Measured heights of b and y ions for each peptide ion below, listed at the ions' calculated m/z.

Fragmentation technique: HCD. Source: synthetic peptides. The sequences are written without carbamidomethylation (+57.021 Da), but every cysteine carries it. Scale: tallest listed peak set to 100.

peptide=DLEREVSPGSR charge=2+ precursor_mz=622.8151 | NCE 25
175.119 : 8 (y1)
229.118 : 2 (b2)
416.225 : 8 (y4)
444.238 : 17 (y8²⁺)
503.257 : 8 (y5)
508.760 : 3 (y9²⁺)
514.262 : 5 (b4)
565.302 : 100 (y10²⁺)
602.326 : 8 (y6)
643.305 : 3 (b5)
731.368 : 7 (y7)
742.373 : 5 (b6)
829.405 : 11 (b7)
1070.511 : 5 (b10)

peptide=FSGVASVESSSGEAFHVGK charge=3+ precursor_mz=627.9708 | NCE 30
147.113 : 6 (y1)
204.134 : 44 (y2)
235.108 : 58 (b2)
292.129 : 34 (b3)
303.203 : 26 (y3)
391.198 : 18 (b4)
422.719 : 7 (y8²⁺)
440.262 : 34 (y4)
462.235 : 8 (b5)
466.235 : 12 (y9²⁺)
509.751 : 4 (y10²⁺)
549.267 : 5 (b6)
553.267 : 17 (y11²⁺)
587.330 : 20 (y5)
617.789 : 24 (y12²⁺)
648.335 : 7 (b7)
658.367 : 29 (y6)
667.323 : 17 (y13²⁺)
710.839 : 52 (y14²⁺)
746.357 : 100 (y15²⁺)
777.378 : 11 (b8)
787.410 : 15 (y7)
795.892 : 10 (y16²⁺)
824.402 : 72 (y17²⁺)
844.431 : 48 (y8)
867.918 : 41 (y18²⁺)
931.463 : 43 (y9)
1018.495 : 34 (y10)
1105.527 : 62 (y11)
1234.570 : 54 (y12)
1333.638 : 7 (y13)
1420.670 : 8 (y14)

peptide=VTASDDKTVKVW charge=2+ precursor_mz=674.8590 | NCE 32
201.123 : 88 (b2)
205.097 : 100 (y1)
304.166 : 64 (y2)
432.261 : 31 (y3)
523.280 : 43 (b10²⁺)
539.282 : 27 (y9²⁺)
572.814 : 38 (b11²⁺)
574.801 : 33 (y10²⁺)
625.325 : 50 (y11²⁺)
632.377 : 15 (y5)
717.341 : 35 (b7)
760.472 : 15 (y6)
818.389 : 47 (b8)
875.499 : 12 (y7)
917.457 : 60 (b9)
990.525 : 17 (y8)
1045.552 : 58 (b10)
1077.557 : 29 (y9)
1144.621 : 20 (b11)
1148.595 : 54 (y10)
1249.642 : 12 (y11)

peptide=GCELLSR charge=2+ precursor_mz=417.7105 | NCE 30
175.119 : 11 (y1)
218.059 : 29 (b2)
262.151 : 18 (y2)
347.102 : 10 (b3)
375.235 : 33 (y3)
389.200 : 4 (y6²⁺)
460.186 : 1 (b4)
488.319 : 51 (y4)
617.362 : 100 (y5)

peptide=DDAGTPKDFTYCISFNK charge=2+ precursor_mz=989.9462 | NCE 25
147.113 : 6 (y1)
231.061 : 3 (b2)
261.156 : 20 (y2)
302.098 : 5 (b3)
359.120 : 9 (b4)
408.224 : 10 (y3)
460.167 : 21 (b5)
495.256 : 32 (y4)
608.340 : 7 (y5)
686.280 : 6 (b12²⁺)
760.366 : 82 (y12²⁺)
768.371 : 13 (y6)
786.338 : 6 (b14²⁺)
800.342 : 10 (b8)
810.890 : 8 (y13²⁺)
839.401 : 13 (y14²⁺)
874.919 : 100 (y15²⁺)
931.434 : 6 (y7)
932.433 : 31 (y16²⁺)
947.411 : 6 (b9)
1032.482 : 8 (y8)
1048.458 : 7 (b10)
1179.550 : 8 (y9)
1211.521 : 8 (b11)
1294.577 : 8 (y10)
1484.636 : 5 (b13)
1519.725 : 10 (y12)

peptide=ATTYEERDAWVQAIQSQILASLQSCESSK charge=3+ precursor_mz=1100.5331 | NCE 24
147.113 : 8 (y1)
234.145 : 12 (y2)
321.177 : 19 (y3)
450.219 : 9 (y4)
610.250 : 21 (y5)
612.270 : 8 (b10²⁺)
661.804 : 9 (b11²⁺)
697.282 : 53 (y6)
725.833 : 21 (b12²⁺)
761.352 : 59 (b13²⁺)
817.894 : 10 (b14²⁺)
825.341 : 53 (y7)
833.409 : 5 (y15²⁺)
851.389 : 3 (b7)
881.923 : 15 (b15²⁺)
889.951 : 3 (y16²⁺)
925.439 : 18 (b16²⁺)
938.425 : 36 (y8)
966.416 : 4 (b8)
989.469 : 18 (b17²⁺)
1025.457 : 100 (y9)
1037.453 : 18 (b9)
1039.033 : 3 (y19²⁺)
1046.011 : 55 (b18²⁺)
1096.494 : 99 (y10)
1102.553 : 17 (b19²⁺)
1132.073 : 3 (y20²⁺)
1138.071 : 13 (b20²⁺)
1167.592 : 4 (y21²⁺)
1181.587 : 8 (b21²⁺)
1209.578 : 99 (y11)
1223.533 : 38 (b10)
1322.601 : 56 (b11)
1450.660 : 27 (b12)
1521.697 : 19 (b13)
1537.753 : 19 (y14)
1634.781 : 23 (b14)
1665.811 : 15 (y15)
1762.839 : 8 (b15)
1778.895 : 4 (y16)
1849.871 : 5 (b16)

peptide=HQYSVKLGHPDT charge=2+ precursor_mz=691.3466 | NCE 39
120.066 : 3 (y1)
235.092 : 14 (y2)
266.125 : 100 (b2)
332.145 : 88 (y3)
429.188 : 18 (b3)
469.204 : 15 (y4)
477.256 : 2 (y9²⁺)
516.220 : 11 (b4)
525.778 : 5 (b9²⁺)
526.226 : 14 (y5)
615.289 : 7 (b5)
631.817 : 2 (b11²⁺)
639.310 : 12 (y6)
743.383 : 3 (b6)
767.405 : 16 (y7)
866.473 : 4 (y8)
913.489 : 6 (b8)
953.505 : 7 (y9)
1050.548 : 6 (b9)
1116.568 : 11 (y10)

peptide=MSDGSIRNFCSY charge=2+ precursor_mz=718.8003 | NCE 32
182.081 : 71 (y1)
219.080 : 56 (b2)
269.113 : 86 (y2)
334.107 : 14 (b3)
391.128 : 5 (b4)
429.144 : 24 (y3)
431.198 : 4 (b8²⁺)
478.160 : 5 (b5)
504.732 : 7 (b9²⁺)
584.747 : 2 (b10²⁺)
591.244 : 2 (b6)
747.345 : 22 (b7)
846.356 : 57 (y6)
861.388 : 33 (b8)
959.440 : 38 (y7)
1008.457 : 54 (b9)
1046.472 : 29 (y8)
1103.494 : 85 (y9)
1168.487 : 41 (b10)
1218.521 : 100 (y10)
1255.519 : 14 (b11)
1305.553 : 99 (y11)